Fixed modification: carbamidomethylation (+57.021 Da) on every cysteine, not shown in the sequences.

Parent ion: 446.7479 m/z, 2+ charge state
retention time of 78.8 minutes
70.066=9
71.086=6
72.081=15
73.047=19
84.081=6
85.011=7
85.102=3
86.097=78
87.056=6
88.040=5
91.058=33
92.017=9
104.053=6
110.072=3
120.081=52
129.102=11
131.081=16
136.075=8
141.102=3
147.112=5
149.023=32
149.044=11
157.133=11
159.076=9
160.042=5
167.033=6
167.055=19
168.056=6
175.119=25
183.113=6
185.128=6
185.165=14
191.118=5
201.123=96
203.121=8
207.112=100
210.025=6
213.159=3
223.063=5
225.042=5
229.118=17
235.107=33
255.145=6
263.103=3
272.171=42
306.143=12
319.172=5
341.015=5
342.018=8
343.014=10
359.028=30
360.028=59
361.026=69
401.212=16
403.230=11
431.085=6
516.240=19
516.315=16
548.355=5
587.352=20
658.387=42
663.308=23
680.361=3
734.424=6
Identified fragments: 175.119 y1; 403.230 y3; 516.315 y4; 587.352 y5; 658.387 y6; 235.107 b2; 306.143 b3; 207.112 a2; 72.081 immonium V; 86.097 immonium L/I; 120.081 immonium F
Ranking:
- SFAALVER (confidence 99%)
Chemical formula: C40H65N11O12; Matched intensity: 35%; Backbone bonds with an ion: 5 of 7; Precursor neutral mass: 891.481 Da

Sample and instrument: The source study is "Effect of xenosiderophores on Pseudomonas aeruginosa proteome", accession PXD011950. The sample derives from Pseudomonas aeruginosa PAO1. Experimental condition: strain: PAO1; material: cell lysate; medium: iron-starvation medium. Protein cleavage by trypsin. Mass spectrometer used: Q Exactive.